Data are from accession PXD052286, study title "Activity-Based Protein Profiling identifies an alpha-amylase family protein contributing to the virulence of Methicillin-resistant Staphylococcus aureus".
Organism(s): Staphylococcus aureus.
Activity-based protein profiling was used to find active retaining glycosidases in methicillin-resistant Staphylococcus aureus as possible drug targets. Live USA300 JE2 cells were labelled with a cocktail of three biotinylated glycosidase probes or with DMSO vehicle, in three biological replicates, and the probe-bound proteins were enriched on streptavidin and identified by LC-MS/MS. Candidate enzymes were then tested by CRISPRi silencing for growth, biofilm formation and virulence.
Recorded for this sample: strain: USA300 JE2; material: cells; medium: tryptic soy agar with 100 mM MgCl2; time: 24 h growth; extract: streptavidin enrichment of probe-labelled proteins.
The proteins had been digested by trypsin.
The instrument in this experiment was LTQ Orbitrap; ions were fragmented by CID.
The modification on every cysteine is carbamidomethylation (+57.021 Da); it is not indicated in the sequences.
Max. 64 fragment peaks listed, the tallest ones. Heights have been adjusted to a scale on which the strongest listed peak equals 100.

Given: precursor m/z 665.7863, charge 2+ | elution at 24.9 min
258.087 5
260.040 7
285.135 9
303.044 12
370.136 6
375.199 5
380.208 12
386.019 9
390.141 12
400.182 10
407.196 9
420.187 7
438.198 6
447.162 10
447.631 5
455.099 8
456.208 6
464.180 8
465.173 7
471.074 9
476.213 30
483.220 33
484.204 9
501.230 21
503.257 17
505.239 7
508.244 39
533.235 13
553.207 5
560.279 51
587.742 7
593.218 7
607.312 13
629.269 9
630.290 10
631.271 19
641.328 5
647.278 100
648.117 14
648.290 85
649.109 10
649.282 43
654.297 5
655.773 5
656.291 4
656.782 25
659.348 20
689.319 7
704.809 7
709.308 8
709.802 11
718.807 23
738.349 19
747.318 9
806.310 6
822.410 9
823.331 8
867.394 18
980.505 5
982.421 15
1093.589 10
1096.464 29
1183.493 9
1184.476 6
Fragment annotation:
mz,ion
407.196,y3
508.244,y4
607.312,y5
738.349,y6
867.394,y7
982.421,y8
1096.464,y9
1183.493,y10
464.180,b4
593.218,b5
823.331,b7
806.310,b7-NH3
656.782,prec-H2O^2
Peptide: FSNDEMVTMEK [0.99]
Molecular formula: C55H87N13O21S2
Calculated monoisotopic mass: 1329.5581 Da
Precursor error: -0.0 ppm
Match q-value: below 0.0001
Protein: Peptidyl-tRNA hydrolase (pth, Q6YP15)
Protein positions: 150-160
Precursor neutral mass: 1329.558 Da
Residues the ladder does not order: M9-K11